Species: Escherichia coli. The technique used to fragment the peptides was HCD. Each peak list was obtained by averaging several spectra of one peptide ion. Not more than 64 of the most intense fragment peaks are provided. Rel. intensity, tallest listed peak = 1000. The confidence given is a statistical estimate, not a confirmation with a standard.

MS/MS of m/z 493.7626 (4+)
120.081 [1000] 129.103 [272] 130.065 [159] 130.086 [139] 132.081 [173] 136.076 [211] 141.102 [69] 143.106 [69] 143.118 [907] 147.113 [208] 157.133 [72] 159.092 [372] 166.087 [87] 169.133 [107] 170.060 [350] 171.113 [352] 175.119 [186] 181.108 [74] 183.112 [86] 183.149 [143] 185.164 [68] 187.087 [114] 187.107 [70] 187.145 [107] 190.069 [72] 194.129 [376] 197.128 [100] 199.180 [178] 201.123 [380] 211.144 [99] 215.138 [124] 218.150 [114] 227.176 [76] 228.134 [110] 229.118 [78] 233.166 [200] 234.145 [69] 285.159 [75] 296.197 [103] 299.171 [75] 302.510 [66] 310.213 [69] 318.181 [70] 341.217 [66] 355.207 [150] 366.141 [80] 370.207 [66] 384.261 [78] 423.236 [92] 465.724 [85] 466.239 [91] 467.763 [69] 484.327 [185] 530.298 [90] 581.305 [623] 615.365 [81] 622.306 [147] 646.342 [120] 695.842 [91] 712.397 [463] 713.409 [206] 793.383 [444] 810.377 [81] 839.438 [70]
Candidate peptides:
#1 AVGLAGLFIEAHPDPEHAK [very high]
Mods: none
Cleavages seen: 11 of 18
Protein: 2-dehydro-3-deoxyphosphooctonate aldolase (kdsA, P0A715)
Residues: 230-248
Taxon: Escherichia coli
Stretches of unproven order: A1-V2, A5-L7, I9-A11, P13-D14, P15-E16
Marked peaks: 120.081 (imm(F)), 129.103 (y1-H2O), 130.086 (y1-NH3), 143.118 (a2), 147.113 (y1), 171.113 (b2), 201.123 (y2-NH3), 218.150 (y2), 228.134 (b3), 299.171 (int. GLAG), 318.181 (int. GLF), 341.217 (b4), 355.207 (y3), 465.724 (y8^2), 466.239 (y4-H2O), 581.305 (y5), 622.306 (y11^2), 695.842 (y12^2), 793.383 (y7)